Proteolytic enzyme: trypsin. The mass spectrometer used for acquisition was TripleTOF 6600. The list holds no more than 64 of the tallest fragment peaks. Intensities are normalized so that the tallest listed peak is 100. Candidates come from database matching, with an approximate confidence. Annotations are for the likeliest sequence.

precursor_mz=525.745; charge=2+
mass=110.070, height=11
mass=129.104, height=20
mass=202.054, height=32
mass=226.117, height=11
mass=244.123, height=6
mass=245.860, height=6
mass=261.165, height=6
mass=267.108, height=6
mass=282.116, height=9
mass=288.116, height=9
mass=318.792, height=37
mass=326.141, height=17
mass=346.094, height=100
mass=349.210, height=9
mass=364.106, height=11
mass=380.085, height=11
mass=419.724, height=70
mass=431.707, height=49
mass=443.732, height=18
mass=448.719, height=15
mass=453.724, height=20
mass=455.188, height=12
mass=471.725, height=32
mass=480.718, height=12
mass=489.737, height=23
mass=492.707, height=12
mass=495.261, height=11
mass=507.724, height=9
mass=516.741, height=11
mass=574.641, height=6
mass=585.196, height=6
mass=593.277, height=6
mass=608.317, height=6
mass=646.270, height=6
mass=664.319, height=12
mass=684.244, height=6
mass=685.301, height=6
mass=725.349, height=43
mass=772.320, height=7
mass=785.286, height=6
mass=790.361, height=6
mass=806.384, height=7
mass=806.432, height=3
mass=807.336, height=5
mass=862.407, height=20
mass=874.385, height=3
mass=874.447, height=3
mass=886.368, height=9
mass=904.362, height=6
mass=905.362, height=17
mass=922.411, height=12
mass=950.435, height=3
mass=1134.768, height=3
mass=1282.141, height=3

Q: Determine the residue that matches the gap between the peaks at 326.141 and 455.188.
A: The separation is 129.047, consistent with glutamate (E) at residue mass 129.043.

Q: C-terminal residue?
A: Lysine (K)

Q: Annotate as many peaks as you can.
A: 110.070 -> imm H | 326.141 -> b3 | 431.707 -> y7^2+ | 455.188 -> b4 | 495.261 -> y4 | 516.741 -> p-18^2+ | 685.301 -> b6-18 | 725.349 -> y6 | 772.320 -> b7-18 | 862.407 -> y7 | 886.368 -> b8-18 | 904.362 -> b8

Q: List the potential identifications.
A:
  STHETFSNK 99%

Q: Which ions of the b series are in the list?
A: b3, b4 and b8.

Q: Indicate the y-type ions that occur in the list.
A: y4, y6 and y7.